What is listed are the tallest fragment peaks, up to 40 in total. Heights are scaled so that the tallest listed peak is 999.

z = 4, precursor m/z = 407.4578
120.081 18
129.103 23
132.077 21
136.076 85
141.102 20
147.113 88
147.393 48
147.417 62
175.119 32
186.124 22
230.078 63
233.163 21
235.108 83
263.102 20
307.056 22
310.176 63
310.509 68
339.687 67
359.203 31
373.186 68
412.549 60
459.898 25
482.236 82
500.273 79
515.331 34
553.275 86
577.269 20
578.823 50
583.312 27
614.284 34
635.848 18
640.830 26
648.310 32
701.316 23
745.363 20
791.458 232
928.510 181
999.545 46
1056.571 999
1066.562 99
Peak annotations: 175.119 (y1 +R), 359.203 (y3 +PS), 339.687 (y5++ +YR), 791.458 (y6 +I), 928.510 (y7 +H), 310.176 (y7+++), 999.545 (y8 +A), 500.273 (y8++), 1056.571 (y9 +G), 230.078 (int(DN)), 136.076 (immonium Y), 310.509 (y7+++ isotope)
Candidates: {"NQDNVGAHIYRPSR": "very strong"}
Modifications: none; Monoisotopic mass: 1625.8023 Da; Mass error: -0.1 ppm

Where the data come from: Species listed for the study: Spodoptera frugiperda and Trichoplusia ni. Experimental condition: strain: High Five; material: cells; extract: tryptic peptides, high pH reversed-phase prefractionated; method: MaxQuant Andromeda peak list, HCD FTMS. The protein sample was treated with trypsin for digestion. Where isotope peaks gave a fragment's charge, it was converted to its singly charged m/z.